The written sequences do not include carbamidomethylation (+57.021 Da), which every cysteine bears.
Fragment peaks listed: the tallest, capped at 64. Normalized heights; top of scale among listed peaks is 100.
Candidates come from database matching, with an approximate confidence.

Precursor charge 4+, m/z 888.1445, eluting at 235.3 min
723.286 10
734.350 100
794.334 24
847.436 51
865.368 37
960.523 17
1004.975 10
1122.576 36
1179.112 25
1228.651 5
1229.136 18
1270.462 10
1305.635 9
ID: SGGFHFDYDEDSGKWVCEKSEELLGEMLER [low]
Measured neutral mass: 3548.549 Da
Marked peaks:
723.286 10 <none>
734.350 100 <y6>
794.334 24 <none>
847.436 51 <y7>
865.368 37 <none>
960.523 17 <y8>
1004.975 10 <none>
1122.576 36 <none>
1179.112 25 <none>
1228.651 5 <none>
1229.136 18 <none>
1270.462 10 <b11>
1305.635 9 <y11>

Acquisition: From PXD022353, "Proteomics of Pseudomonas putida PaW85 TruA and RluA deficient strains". Taxonomy: Pseudomonas putida KT2440. Experimental condition: strain: PaW85 (KT2440 isogenic); material: whole cells; genotype: rluA deletion; medium: M9 glucose + casamino acids; time: mid-log phase. Protease used: trypsin. Run on LTQ Orbitrap XL.